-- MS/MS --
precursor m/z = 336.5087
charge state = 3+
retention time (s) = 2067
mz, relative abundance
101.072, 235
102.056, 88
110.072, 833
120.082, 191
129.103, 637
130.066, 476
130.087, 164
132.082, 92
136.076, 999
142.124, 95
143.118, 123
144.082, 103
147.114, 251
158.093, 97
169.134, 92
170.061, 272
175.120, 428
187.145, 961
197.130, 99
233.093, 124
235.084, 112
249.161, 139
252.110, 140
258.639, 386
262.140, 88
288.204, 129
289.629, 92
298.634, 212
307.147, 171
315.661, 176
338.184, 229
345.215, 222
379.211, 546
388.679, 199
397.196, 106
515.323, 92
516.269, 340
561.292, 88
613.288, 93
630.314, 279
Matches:
- TLYNHGFR, 99%
PTMs: none | Precursor error: +5.8 ppm | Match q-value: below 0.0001 | Residues the ladder does not order: T1-L2, G6-F7
Assigned peaks: y_1 175.12, y_3 379.21, y_4 516.27, y_4++ 258.64, y_5 630.31, y_5++ 315.66, y_6++ 397.20, y_1-NH3 158.09, y_5-NH3 613.29, y_5-NH3++ 307.15, y_6-NH3++ 388.68, b_2-H2O 197.13, a_2 187.15, NH internal 252.11, imm(H) 110.07, imm(F) 120.08, imm(Y) 136.08

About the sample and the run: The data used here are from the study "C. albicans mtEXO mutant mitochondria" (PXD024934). Sample organism: Candida albicans. Sample conditions: material: isolated mitochondria; extract: FASP trypsin digest. Digestion enzyme: trypsin. How were the spectra acquired? On LTQ Orbitrap Elite, using HCD.